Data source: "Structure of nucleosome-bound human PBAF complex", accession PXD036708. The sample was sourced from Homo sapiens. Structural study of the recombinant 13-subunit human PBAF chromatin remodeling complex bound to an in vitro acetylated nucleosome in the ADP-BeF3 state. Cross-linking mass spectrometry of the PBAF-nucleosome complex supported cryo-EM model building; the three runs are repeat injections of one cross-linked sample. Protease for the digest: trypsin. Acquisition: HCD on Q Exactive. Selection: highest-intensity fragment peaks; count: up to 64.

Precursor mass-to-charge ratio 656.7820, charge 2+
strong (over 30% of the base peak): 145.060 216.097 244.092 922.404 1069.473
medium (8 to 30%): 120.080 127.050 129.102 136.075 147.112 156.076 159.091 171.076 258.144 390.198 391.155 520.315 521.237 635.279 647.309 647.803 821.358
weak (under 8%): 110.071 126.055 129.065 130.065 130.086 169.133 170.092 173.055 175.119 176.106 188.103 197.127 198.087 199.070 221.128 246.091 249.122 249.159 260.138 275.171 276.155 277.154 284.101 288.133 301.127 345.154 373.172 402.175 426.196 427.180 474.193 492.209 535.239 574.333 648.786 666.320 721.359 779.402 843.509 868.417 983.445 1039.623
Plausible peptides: {"[Carbamidomethyl]-DAFTWNMNEK": "leaning, 80%", "D[Carbamidomethyl]AFTWNMNEK": "doubtful, 10%"}
Localization is not certain.
Protein match: SWI/SNF-related matrix-associated actin-dependent regulator of chromatin subfamily B member 1 (SMARCB1, Q12824)
Residues: 202-211
Species: Homo sapiens
Neutral mass: 1311.549 Da
Ion assignments (top candidate): 147.11 y1; 276.16 y2; 390.20 y3; 521.24 y4; 635.28 y5; 821.36 y6; 922.40 y7; 1069.47 y8; 535.24 y8(2+); 173.06 b1; 244.09 b2; 391.16 b3; 492.21 b4; 129.10 y1-18; 130.09 y1-17; 258.14 y2-18; 373.17 y3-17; 402.18 y6-18(2+); 474.19 b4-18; 145.06 a1; 216.10 a2; 221.13 int(FT-28); 246.09 int(NM); 249.12 int(FT); 260.14 int(TW-28); 288.13 int(TW); 301.13 int(WN); 120.08 immonium F; 159.09 immonium W